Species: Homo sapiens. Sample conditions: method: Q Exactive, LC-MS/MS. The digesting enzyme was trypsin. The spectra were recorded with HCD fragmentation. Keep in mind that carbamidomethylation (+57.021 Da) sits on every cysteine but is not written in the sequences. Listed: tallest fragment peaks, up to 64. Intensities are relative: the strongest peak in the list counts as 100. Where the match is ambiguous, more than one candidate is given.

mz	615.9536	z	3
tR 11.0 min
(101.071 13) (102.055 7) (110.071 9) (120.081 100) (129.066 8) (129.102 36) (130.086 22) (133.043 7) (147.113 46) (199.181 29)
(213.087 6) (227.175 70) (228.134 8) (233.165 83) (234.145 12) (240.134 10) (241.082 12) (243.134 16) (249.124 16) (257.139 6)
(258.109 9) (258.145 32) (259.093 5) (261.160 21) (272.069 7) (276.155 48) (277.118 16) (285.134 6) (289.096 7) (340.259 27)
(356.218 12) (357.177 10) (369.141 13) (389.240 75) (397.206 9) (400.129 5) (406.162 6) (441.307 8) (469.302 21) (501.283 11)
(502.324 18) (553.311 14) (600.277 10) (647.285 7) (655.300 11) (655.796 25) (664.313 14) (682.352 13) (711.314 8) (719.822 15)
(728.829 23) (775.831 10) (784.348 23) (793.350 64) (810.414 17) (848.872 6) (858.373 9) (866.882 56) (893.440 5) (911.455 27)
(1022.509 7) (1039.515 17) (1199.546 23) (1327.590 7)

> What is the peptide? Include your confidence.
{"IFEEQCQTQERYSK": "firm"}

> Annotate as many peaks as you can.
ion	m/z
imm(Q)	101.071
imm(E)	102.055
imm(F)	120.081
y1-H2O	129.102
y1-NH3	130.086
imm(C(cam))	133.043
y1	147.113
a2	233.165
y2	234.145
EE-H2O internal	241.082
FE-CO internal	249.124
EQ internal	258.109
EE internal	259.093
b2	261.160
FE internal	277.118
QC internal	289.096
y3	397.206
FEE internal	406.162
y4	553.311
y9²⁺	600.277
y10-H2O²⁺	655.300
y10-NH3²⁺	655.796
y10²⁺	664.313
y5	682.352
y11-H2O²⁺	719.822
y11²⁺	728.829
y12-H2O²⁺	784.348
y12²⁺	793.350
y6	810.414
y13-NH3²⁺	858.373
y13²⁺	866.882
y7-H2O	893.440
y7	911.455
y8	1039.515
y9	1199.546